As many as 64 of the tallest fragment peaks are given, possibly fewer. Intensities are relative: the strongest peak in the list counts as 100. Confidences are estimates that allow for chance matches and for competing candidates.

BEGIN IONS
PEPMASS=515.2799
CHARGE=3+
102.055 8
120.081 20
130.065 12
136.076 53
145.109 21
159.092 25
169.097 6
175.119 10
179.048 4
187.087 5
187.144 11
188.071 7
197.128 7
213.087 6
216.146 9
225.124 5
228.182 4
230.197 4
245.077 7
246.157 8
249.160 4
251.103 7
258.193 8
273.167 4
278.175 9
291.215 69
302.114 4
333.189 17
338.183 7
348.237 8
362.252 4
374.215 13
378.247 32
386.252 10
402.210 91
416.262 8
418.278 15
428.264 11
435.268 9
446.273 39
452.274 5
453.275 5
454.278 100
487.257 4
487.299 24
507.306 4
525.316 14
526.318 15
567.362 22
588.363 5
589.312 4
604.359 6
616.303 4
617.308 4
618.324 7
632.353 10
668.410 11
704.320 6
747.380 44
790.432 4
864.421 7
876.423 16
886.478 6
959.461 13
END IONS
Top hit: [iTRAQ4plex]-TSIWDETLYK[iTRAQ4plex] (prob. 99%)
Molecular formula: C66[13C]6H110N14[15N]2O21
Share of listed intensity explained: 53%
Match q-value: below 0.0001
Measured neutral mass: 1542.818 Da
Order not shown by the fragments: none
Peak labels:
imm(E)	102.06
imm(Y)	136.08
cleaved tag	145.11
imm(W)	159.09
DE internal	245.08
b1	246.16
y1	291.22
WD internal	302.11
b2	333.19
a3	418.28
b3-H2O	428.26
b3	446.27
y2	454.28
y3	567.36
a4	604.36
b4	632.35
y4	668.41
b5	747.38
b6	876.42
b7-H2O	959.46

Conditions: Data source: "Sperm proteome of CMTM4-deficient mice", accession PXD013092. The sample comes from Mus musculus. Recorded for this sample: material: sperm; itraq mix: Cmtm4 knockout and wild type. The peptides result from digestion with trypsin. The instrument was Q Exactive.